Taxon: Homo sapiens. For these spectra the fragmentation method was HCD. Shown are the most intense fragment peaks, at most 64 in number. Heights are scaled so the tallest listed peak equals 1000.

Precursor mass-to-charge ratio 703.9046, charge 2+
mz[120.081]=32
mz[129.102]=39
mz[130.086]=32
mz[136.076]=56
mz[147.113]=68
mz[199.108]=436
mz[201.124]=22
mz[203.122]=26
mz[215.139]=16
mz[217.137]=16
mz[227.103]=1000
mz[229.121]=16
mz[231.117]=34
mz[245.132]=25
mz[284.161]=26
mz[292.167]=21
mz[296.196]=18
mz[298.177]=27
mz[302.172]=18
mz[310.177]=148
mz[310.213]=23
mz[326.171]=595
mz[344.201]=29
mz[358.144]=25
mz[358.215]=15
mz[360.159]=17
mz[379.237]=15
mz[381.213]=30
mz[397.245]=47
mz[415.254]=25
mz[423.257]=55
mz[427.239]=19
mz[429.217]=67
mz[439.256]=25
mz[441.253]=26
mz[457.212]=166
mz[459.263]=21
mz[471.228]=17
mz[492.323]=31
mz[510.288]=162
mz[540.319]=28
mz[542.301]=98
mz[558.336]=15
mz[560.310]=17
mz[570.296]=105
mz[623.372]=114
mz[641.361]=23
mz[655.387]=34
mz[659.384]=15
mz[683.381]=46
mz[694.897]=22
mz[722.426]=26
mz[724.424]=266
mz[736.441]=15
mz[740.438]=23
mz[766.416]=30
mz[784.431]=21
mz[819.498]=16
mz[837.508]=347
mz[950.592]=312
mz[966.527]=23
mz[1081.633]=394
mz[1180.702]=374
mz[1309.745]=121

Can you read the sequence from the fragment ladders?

With a charge of 2+, the precursor at m/z 703.9046 amounts to 1405.795 Da as a neutral molecule.

From the C-terminus, the y series, with water plus one proton (19.018) as its origin:
y1 147.113: +128.095 = K
y2 310.177: +163.064 = Y
y3 423.257: +113.080 = L/I
y4 510.288: +87.031 = S
y5 623.372: +113.084 = L/I
y6 724.424: +101.052 = T
y7 837.508: +113.084 = L/I
y8 950.592: +113.084 = L/I
y9 1081.633: +131.041 = M
y10 1180.702: +99.069 = V
y11 1309.745: +129.043 = E
Gap between the last y ion and the whole peptide (MH+): 97.06 = P

Beginning at a proton (1.007), read the b ions from the N-terminus:
b2 227.103: +226.096 = a gap (could be E + P, in either order)
b3 326.171: +99.068 = V
b4 457.212: +131.041 = M
b5 570.296: +113.084 = L/I
b6 683.381: +113.085 = L/I
b7 784.431: +101.050 = T

Record: peptide PEVMLLTLSLYK, matched; mass 1405.789 Da, calculated. The ladders do not distinguish L from I.

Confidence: confident
Fragment ions: y_1 = 147.11, y_2 = 310.18, y_3 = 423.26, y_4 = 510.29, y_5 = 623.37, y_6 = 724.42, y_7 = 837.51, y_8 = 950.59, y_9 = 1081.63, y_10 = 1180.70, y_11 = 1309.75, b_2 = 227.10, b_3 = 326.17, b_4 = 457.21, b_5 = 570.30, b_6 = 683.38, b_7 = 784.43, y_1-H2O = 129.10, y_1-NH3 = 130.09, y_2-H2O = 292.17, y_7-H2O = 819.50, b_7-H2O = 766.42, b_9-H2O = 966.53, a_2 = 199.11, a_3 = 298.18, a_4 = 429.22, a_5 = 542.30, a_6 = 655.39, precursor-H2O^2 = 694.90, internal LS = 201.12, internal VM-CO = 203.12, internal LT = 215.14, internal ML-CO = 217.14, internal EV = 229.12, internal VM = 231.12, internal ML = 245.13, internal TLS-H2O = 284.16, internal TLS = 302.17, internal VML = 344.20, internal MLL = 358.22, internal EVM = 360.16, internal LTLS = 415.25, internal MLLT = 459.26, immonium Y = 136.08